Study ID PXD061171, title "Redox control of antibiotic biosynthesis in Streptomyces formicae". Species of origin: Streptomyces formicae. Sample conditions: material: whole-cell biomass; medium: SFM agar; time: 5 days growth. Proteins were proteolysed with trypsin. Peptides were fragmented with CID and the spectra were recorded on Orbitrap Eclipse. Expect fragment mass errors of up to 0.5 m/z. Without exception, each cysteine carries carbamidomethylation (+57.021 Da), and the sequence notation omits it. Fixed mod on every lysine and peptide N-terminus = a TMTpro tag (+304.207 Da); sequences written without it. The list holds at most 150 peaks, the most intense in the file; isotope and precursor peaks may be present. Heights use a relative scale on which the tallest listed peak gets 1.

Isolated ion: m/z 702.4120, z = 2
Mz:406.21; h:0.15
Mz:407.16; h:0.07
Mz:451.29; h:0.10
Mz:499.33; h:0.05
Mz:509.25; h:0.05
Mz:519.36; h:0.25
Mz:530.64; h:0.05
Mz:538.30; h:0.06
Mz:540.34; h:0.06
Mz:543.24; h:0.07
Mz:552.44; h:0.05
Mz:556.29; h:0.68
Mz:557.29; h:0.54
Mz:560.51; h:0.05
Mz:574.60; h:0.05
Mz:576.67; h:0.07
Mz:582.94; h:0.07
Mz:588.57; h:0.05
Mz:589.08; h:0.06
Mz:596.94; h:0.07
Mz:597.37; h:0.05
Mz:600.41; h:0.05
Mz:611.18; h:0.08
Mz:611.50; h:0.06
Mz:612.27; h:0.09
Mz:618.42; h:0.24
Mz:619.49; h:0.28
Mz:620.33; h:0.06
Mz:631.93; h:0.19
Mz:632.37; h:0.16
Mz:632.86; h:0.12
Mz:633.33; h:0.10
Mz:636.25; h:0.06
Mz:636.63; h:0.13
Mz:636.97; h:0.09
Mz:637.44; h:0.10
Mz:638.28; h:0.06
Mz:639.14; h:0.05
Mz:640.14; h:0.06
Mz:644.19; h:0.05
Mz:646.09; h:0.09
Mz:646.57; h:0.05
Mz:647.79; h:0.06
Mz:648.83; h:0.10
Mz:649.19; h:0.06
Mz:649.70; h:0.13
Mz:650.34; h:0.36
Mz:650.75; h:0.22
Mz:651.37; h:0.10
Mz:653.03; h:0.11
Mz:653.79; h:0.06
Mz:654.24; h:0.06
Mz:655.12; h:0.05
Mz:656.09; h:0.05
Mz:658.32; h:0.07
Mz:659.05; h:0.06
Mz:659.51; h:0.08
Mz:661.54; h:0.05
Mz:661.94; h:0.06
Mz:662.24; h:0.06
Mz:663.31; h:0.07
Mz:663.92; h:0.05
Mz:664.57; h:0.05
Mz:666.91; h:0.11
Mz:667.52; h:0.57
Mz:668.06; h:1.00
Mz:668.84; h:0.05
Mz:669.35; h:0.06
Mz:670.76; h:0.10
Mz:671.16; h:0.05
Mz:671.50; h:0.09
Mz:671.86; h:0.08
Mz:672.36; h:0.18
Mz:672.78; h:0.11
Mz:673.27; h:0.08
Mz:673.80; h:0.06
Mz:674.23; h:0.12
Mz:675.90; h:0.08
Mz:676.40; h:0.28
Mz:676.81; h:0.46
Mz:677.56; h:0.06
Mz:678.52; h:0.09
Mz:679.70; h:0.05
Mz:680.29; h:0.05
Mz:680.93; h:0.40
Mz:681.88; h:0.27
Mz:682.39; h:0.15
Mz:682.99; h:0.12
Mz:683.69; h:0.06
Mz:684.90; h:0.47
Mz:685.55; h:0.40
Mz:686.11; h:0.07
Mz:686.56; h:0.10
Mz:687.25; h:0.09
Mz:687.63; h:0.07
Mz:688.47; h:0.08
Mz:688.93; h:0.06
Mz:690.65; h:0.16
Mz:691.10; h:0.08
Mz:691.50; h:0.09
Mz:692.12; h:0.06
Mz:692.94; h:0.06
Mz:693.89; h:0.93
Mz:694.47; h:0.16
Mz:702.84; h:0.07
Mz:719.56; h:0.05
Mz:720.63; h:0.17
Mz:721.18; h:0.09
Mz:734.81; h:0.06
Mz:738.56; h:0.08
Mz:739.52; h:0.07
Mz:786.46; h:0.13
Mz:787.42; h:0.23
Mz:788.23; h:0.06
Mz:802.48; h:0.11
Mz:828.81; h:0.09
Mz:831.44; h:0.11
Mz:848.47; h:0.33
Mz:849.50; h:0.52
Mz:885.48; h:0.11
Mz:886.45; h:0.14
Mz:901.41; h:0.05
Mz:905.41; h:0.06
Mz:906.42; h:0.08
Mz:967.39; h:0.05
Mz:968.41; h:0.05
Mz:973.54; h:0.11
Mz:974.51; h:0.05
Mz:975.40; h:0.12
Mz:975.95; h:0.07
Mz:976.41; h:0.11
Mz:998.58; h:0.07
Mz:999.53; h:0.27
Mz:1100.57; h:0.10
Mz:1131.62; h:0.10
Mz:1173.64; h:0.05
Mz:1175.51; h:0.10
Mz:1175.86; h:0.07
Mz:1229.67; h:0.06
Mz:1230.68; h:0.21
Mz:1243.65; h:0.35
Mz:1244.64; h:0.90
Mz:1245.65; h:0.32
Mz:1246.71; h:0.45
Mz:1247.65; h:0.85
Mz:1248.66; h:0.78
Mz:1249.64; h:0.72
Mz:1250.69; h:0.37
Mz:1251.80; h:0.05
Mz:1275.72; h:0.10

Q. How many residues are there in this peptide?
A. 11 amino acid residues.

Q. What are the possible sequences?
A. TLVTEGPGAVR (very strong, 98%)

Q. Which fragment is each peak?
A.
499.33 y5
556.29 y6
786.46 y8
885.48 y9
998.58 y10
406.21 b1
519.36 b2
618.42 b3
848.47 b5
905.41 b6
1229.67 b10
600.41 b3-H2O

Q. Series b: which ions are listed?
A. b1, b2, b3, b5, b6 and b10.